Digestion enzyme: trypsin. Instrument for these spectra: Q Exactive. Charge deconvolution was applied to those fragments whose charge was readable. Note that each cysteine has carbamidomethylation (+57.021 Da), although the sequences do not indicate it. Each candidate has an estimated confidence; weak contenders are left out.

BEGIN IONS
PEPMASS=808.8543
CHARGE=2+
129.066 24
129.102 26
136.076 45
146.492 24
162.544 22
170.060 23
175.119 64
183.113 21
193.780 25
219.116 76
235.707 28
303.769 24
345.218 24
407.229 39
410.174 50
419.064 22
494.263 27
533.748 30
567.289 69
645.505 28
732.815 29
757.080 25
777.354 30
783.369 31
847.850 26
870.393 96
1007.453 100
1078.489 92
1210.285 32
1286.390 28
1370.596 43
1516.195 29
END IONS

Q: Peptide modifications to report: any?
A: Yes, the peptide is modified: oxidation on M1.

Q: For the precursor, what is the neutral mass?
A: 1615.694 Da, from (m/z − 1.00728) × 2.

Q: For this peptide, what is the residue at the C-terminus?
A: Arginine, written R.

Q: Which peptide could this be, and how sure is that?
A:
  M[Oxidation]VYEAHSTDYQTR (prob. 99%)

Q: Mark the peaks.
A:
ion	m/z
imm(Y)	136.08
y1	175.12
b2-CH4SO	183.11
a2	219.12
b3	410.17
y4	567.29
y6	783.37
y7	870.39
y8	1007.45
y9	1078.49
y11	1370.60

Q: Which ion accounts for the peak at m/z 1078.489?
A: What appears at m/z 1078.489 is y9, namely the last 9 residues (AHSTDYQTR), charge 1+.

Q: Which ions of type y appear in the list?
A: y1, y4, y6, y7, y8, y9 and y11.

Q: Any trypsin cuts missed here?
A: Zero missed sites.